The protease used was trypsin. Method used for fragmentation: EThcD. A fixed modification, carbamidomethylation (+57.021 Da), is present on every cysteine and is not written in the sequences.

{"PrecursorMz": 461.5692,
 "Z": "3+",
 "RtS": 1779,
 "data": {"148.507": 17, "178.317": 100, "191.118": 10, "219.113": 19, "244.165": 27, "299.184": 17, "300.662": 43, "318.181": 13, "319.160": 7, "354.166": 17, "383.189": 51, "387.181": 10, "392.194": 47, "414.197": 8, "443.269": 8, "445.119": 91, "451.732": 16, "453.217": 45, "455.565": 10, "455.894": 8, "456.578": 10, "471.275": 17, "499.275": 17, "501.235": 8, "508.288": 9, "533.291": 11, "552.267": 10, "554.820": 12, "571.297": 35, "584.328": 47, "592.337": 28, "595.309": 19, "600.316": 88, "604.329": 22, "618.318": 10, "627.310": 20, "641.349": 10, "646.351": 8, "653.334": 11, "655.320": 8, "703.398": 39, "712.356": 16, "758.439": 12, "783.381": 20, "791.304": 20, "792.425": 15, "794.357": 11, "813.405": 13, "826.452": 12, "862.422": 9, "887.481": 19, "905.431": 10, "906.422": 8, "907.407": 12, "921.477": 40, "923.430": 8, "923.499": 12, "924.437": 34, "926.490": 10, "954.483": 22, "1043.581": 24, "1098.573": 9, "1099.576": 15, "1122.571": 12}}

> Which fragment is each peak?
600.32 y6, 383.19 b7-H2O^2, 392.19 b7^2, 300.66 y6^2, 571.30 c5, 954.48 c9, 627.31 c12^2, 783.38 b7, 712.36 z7, 1099.58 z11+H, 813.41 z8, 1122.57 c11, 926.49 z9, 618.32 z12^2, 455.57 precursor-H2O^3, 387.18 c3, 1098.57 z11, 862.42 b8-H2O, 655.32 b6, 455.89 precursor-NH3^3, 319.16 b6-H2O^2

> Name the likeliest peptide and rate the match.
1) MHTALTQPGAPMK, 99%